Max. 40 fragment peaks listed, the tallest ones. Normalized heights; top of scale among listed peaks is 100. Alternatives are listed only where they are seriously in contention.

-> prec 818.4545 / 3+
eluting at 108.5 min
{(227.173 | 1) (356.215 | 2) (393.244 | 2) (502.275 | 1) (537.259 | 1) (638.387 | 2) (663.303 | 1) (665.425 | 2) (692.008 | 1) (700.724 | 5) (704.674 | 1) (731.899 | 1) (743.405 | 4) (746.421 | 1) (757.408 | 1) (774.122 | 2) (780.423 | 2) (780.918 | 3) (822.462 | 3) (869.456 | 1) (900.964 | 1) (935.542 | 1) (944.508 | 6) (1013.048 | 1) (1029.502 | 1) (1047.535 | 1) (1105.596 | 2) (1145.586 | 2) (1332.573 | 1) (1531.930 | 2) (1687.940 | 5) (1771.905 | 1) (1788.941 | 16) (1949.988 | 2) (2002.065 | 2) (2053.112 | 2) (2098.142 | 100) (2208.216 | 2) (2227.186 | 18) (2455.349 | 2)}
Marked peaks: y11 at 1145.59 | y15^2 at 780.42 | y17 +TQ at 1788.94 | y18^2 +V at 944.51 | y20 +PL at 2098.14 | y21 +E at 2227.19 | b2 +LL at 227.17 | b3 +E at 356.22 | b6 +PLV at 665.43 | y10-NH3 at 1029.50 | y17-NH3 at 1771.91 | internal-PLVTQV at 638.39 | y15^2+i at 780.92
Call: LLEPLVTQVTTLVNTNSKGPSNK - 90%
Calculated mass: 2452.3537 Da | Explained intensity: 76% | Backbone bonds with an ion: 6 of 22 | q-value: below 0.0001 | From protein: Catenin alpha-1 (CTNNA1, P35221) | Precursor neutral mass: 2452.342 Da | Order taken from the database: P4-L5, T7-Q8, V9-L12, V13-K23

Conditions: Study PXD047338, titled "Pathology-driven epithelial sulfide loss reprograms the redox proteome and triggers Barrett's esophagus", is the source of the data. The origin of the sample is Homo sapiens. The study examines protein persulfidation and total proteome changes in esophageal epithelium across healthy squamous, reflux-exposed (GERD) and metaplastic (Barrett's esophagus) tissue from patients. Experimental models altering hydrogen sulfide levels are also used. Conditions of this sample: material: esophageal biopsy. The proteins had been digested by trypsin. For these measurements the instrument was timsTOF Pro 2.